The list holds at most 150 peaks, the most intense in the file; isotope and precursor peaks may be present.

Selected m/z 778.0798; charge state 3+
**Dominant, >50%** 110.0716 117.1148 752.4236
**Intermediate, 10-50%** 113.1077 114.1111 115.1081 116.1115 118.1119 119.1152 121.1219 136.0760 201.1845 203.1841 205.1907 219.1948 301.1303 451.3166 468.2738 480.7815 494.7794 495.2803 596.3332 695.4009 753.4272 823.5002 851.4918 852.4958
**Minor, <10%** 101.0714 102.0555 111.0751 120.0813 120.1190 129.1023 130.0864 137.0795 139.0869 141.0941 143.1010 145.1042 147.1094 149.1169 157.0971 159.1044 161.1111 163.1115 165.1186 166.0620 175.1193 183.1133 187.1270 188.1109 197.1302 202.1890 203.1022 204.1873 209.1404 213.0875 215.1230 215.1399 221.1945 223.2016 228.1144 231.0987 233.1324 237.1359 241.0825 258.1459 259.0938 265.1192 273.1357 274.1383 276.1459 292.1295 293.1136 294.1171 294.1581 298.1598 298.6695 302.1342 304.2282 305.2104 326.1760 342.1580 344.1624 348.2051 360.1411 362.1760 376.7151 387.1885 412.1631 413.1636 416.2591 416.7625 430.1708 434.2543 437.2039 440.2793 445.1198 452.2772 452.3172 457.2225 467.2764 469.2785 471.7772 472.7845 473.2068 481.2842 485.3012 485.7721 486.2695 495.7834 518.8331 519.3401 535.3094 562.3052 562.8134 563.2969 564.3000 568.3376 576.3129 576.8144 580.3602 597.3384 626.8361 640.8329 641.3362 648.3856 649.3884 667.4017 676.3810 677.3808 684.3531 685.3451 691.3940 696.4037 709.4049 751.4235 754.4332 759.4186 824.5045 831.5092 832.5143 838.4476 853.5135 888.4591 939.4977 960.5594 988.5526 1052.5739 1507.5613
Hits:
  (itraq8)-YQVGVHYELTEEEK(itraq8): 0.99
Modified residues: an iTRAQ 8-plex tag on the N-terminus and an iTRAQ 8-plex tag on K14
Precursor error: -1.4 ppm
Share of listed intensity explained: 74%
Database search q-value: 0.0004
Measured neutral mass: 2331.218 Da
Order taken from the database: none
Ions assigned:
451.32: y1
580.36: y2
709.40: y3
838.45: y4
939.50: y5
1052.57: y6
468.27: b1
596.33: b2
695.40: b3
752.42: b4
851.49: b5
988.55: b6
494.78: b6 2+
576.31: b7 2+
640.83: b8 2+
691.39: y3-H2O
485.77: b6-H2O 2+
440.28: a1
568.34: a2
667.40: a3
823.50: a5
960.56: a6
129.10: int. VG-CO
157.10: int. VG
197.13: int. LT-H2O
203.10: int. TE-CO
209.14: int. VH-CO
213.09: int. TE-H2O
215.14: int. LT
231.10: int. TE
237.14: int. VH
241.08: int. EE-H2O
259.09: int. EE
265.12: int. YE-CO
273.14: int. HY-CO
293.11: int. YE
294.16: int. GVH
301.13: int. HY
360.14: int. TEE
412.16: int. HYE-H2O
430.17: int. HYE
457.22: int. GVHY
101.07: imm(Q)
102.06: imm(E)
110.07: imm(H)
136.08: imm(Y)
305.21: cleaved tag
113.11: reporter ion
114.11: reporter ion
115.11: reporter ion
116.11: reporter ion
117.11: reporter ion
118.11: reporter ion
119.12: reporter ion
120.12: reporter ion
121.12: reporter ion
111.08: imm(H) M+1
137.08: imm(Y) M+1
274.14: int. HY-CO M+1
294.12: int. YE M+1
302.13: int. HY M+1
413.16: int. HYE-H2O M+1
452.32: y1 M+1
469.28: b1 M+1
486.27: b6-H2O 2+ M+1
495.28: b6 2+ M+1
495.78: b6 2+ M+2
576.81: b7 2+ M+1
597.34: b2 M+1
641.34: b8 2+ M+1
696.40: b3 M+1
753.43: b4 M+1
754.43: b4 M+2
824.50: a5 M+1
852.50: b5 M+1
853.51: b5 M+2

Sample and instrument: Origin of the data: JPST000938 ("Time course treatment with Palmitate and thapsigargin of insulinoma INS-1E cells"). In terms of species, the sample is from Rattus rattus. The sample: material: INS-1E insulinoma cells; strain: INS-1E. Digested with trypsin. How were the spectra acquired? On LTQ Orbitrap Velos, using HCD.